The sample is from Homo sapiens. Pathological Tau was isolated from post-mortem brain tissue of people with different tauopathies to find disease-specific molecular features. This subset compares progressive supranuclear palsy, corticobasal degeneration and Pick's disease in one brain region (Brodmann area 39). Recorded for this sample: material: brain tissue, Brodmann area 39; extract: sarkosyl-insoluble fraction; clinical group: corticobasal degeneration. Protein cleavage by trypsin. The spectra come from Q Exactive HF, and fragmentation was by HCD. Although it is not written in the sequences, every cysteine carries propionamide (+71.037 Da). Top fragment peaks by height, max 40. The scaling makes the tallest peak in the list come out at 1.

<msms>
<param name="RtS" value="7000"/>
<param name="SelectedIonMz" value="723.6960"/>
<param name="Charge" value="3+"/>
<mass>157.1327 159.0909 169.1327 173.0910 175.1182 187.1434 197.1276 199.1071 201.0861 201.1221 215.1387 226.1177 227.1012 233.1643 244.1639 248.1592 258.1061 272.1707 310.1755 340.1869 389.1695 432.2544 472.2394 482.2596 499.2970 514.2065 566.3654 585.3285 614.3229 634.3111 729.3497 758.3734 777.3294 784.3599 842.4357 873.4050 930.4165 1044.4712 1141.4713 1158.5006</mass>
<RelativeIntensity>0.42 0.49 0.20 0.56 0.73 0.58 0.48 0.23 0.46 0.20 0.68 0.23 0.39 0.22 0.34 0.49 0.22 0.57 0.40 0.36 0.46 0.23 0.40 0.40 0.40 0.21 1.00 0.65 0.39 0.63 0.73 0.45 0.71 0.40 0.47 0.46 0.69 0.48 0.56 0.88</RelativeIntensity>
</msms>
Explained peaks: 248.16 -> y2 +TK, 482.26 -> y4 +AY, 758.37 -> y6 +FE, 873.41 -> y7 +D, 930.42 -> y8 +G, 1044.47 -> y9 +N, 1158.50 -> y10 +N, 215.14 -> b2 +IT, 472.24 -> b4 +EQ, 585.33 -> b5 +L, 1141.47 -> y10-NH3, 784.36 -> y14-NH3 2+, 197.13 -> b2-H2O, 187.14 -> a2, 173.09 -> internal EA-CO, 201.09 -> internal EA, 258.11 -> internal EQ
First choice: ITEQLIEAINNGDFEAYTK, highly likely
Modifications: none; Elemental formula: C96H149N23O34; Calculated monoisotopic mass: 2168.0637 Da; Precursor mass error: +1.1 ppm; Matched intensity: 47%; Stretches of unproven order: I1-T2, E3-Q4, I6-I9, F14-E15, A16-Y17, T18-K19